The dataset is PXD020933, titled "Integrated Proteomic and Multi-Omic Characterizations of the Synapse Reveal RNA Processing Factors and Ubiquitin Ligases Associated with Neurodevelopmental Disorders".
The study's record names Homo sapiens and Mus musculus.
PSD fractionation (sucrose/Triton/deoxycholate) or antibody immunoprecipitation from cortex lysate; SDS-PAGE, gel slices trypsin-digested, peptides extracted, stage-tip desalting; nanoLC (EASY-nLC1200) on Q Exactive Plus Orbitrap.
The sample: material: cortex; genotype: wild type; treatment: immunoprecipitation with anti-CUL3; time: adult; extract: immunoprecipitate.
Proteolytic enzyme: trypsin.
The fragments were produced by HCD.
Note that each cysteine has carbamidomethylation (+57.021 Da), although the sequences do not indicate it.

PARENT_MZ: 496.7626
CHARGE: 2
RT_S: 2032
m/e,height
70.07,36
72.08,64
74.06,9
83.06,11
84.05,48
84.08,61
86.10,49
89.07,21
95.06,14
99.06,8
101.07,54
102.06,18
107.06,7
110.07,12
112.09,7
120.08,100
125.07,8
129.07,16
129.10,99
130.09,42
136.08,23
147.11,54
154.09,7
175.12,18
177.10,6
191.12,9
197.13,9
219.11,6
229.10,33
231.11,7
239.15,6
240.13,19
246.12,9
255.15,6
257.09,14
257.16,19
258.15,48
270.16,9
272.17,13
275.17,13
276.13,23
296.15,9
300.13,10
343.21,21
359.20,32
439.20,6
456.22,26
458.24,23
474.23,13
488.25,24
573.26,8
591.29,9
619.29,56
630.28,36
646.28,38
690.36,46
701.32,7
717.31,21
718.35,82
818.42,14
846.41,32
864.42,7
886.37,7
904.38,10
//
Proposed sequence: [Formyl]-VGRDYVQK (moderate)
Observed mass: 991.511 Da
Assignments:
y1 147.11
y2 275.17
b4 456.22
b5 619.29
b6 718.35
b7 846.41
y1-H2O 129.10
y1-NH3 130.09
y2-H2O 257.16
y2-NH3 258.15
b4-NH3 439.20
a5 591.29
a6 690.36
a7 818.42
p-NH3++ 488.25
imm V 72.08
imm Q-NH3 84.05
imm K-NH3 84.08
imm Q 101.07
imm R-NH3 112.09
imm Y 136.08